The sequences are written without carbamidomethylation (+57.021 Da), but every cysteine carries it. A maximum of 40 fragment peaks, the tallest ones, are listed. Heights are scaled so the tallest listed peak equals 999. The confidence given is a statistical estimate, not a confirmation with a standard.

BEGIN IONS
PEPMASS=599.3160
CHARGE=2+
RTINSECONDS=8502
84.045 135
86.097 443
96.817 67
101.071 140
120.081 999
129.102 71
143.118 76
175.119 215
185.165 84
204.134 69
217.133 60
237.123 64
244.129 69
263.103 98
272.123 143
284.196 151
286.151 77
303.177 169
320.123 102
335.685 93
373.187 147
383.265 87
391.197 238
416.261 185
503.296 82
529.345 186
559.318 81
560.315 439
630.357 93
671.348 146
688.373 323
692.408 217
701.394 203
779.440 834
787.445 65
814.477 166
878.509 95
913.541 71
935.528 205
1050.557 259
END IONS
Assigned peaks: 175.119 y1; 303.177 y2; 416.261 y3; 529.345 y4; 692.408 y5; 779.440 y6; 878.509 y7; 935.528 y8; 1050.557 y9; 263.103 b2; 320.123 b3; 286.151 y2-NH3; 244.129 int. GVS; 272.123 int. N(deam)GV; 84.045 imm. Q-NH3; 86.097 imm. L/I; 101.071 imm. Q; 120.081 imm. F
Call: FN(deam)GVSYIIQR, 99%
PTMs: deamidation on N2 | Elemental formula: C55H84N14O16 | Monoisotopic mass: 1196.6190 Da | Matched intensity: 61% | Cleavages seen: 9 of 9 | Measured neutral mass: 1196.617 Da | Order taken from the database: none

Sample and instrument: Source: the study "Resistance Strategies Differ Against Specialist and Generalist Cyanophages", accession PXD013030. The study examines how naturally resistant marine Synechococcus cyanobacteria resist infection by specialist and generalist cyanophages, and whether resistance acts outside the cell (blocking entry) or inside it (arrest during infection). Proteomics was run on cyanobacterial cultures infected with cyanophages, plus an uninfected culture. Recorded for this sample: organism: Synechococcus; treatment: uninfected. Digestion was done with trypsin. Mass spectrometer Q Exactive, fragmentation HCD.